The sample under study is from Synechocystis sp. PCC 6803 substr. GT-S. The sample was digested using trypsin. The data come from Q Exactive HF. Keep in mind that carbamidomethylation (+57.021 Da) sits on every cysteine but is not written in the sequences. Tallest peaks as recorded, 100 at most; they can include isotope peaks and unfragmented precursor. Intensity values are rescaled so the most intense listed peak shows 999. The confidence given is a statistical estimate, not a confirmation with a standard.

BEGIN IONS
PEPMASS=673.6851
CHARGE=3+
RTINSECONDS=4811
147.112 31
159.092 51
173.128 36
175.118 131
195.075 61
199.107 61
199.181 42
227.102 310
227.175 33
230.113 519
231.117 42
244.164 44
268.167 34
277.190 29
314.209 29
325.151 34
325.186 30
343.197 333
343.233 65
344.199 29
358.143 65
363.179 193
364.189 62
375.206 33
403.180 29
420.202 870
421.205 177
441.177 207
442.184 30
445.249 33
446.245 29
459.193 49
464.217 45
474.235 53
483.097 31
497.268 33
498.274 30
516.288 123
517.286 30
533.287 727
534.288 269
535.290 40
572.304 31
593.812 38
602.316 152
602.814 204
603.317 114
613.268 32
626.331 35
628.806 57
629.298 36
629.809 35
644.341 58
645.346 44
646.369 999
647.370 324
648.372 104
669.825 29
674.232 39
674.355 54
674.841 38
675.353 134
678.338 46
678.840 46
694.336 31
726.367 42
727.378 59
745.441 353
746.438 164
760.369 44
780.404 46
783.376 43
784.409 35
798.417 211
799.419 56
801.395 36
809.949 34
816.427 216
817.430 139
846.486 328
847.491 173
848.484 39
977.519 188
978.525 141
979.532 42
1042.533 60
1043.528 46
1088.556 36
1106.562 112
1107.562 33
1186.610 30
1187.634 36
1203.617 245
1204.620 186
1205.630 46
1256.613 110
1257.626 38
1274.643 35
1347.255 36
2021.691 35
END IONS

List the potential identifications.
TQLMGLTAPEMTVLIGGMR
Chance of being right: 0.99

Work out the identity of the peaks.
175.118 is y1; 199.107 is int PE-CO; 199.181 is int LI-CO; 227.102 is int PE; 227.175 is int LI; 230.113 is b2; 231.117 is b2 M+1; 314.209 is int TVL; 325.186 is b3-H2O; 343.197 is b3; 344.199 is b3 M+1; 358.143 is int PEM; 363.179 is y3; 403.180 is y4-NH3; 420.202 is y4; 421.205 is y4 M+1; 445.249 is int MTVL; 446.245 is a4; 459.193 is int PEMT; 474.235 is b4; 533.287 is y5; 534.288 is y5 M+1; 535.290 is y5 M+2; 593.812 is y11-NH3++; 602.316 is y11++; 602.814 is y11++ M+1; 603.317 is y11++ M+2; 626.331 is b6-H2O; 644.341 is b6; 645.346 is b6 M+1; 646.369 is y6; 647.370 is y6 M+1; 648.372 is y6 M+2; 727.378 is b7-H2O; 745.441 is y7; 746.438 is y7 M+1; 798.417 is b8-H2O; 799.419 is b8-H2O M+1; 816.427 is b8; 817.430 is b8 M+1; 846.486 is y8; 847.491 is y8 M+1; 977.519 is y9; 978.525 is y9 M+1; 979.532 is y9 M+2; 1042.533 is b10; 1043.528 is b10 M+1; 1088.556 is y10-H2O; 1106.562 is y10; 1107.562 is y10 M+1; 1186.610 is y11-NH3; 1203.617 is y11; 1204.620 is y11 M+1; 1205.630 is y11 M+2; 1256.613 is b12-H2O; 1257.626 is b12-H2O M+1; 1274.643 is y12

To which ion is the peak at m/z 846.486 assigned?
That's y8 at m/z 846.486, in other words the last 8 residues (TVLIGGMR), charge 1+.

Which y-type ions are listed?
y1, y3, y4, y5, y6, y7, y8, y9, y10, y11 and y12.

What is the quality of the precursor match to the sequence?
The m/z should be 673.6860 in theory, so the error is -1.4 ppm.

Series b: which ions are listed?
b2, b3, b4, b6, b8 and b10.